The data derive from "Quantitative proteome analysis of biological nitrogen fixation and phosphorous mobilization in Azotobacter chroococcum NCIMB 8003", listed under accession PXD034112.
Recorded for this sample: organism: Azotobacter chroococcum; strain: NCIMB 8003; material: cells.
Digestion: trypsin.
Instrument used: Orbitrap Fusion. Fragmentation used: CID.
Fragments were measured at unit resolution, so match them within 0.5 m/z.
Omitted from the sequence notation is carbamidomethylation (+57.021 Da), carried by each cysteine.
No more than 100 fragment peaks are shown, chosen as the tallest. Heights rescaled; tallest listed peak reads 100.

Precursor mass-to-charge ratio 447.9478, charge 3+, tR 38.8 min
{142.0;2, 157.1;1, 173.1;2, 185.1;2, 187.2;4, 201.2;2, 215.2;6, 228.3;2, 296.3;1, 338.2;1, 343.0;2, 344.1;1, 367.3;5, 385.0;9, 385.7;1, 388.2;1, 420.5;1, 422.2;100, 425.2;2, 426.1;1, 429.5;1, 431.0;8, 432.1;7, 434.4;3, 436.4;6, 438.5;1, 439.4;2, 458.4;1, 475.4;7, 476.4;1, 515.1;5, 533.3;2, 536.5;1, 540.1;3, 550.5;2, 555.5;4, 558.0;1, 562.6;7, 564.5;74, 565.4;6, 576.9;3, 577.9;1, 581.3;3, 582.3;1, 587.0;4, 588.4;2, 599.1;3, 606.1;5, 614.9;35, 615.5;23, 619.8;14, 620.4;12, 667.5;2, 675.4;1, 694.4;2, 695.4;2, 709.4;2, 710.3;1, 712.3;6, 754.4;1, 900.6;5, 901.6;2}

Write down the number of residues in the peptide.
13 residues long.

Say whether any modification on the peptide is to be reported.
No, there is none to report.

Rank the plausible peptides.
ITVKPGASLSLQK, 0.99

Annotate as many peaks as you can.
  187.2 a(2)
  215.2 b(2)
  434.4 b(9)++
  475.4 y(4)
  476.4 y(4) isotope
  515.1 y(10)++
  564.5 y(11)++
  588.4 y(5)
  614.9 y(12)++
  900.6 y(9)
  901.6 y(9) isotope

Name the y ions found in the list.
y4, y5, y9, y10, y11 and y12.

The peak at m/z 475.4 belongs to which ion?
m/z 475.4 is assigned as y(4), that is, the last 4 residues (SLQK), charge 1+.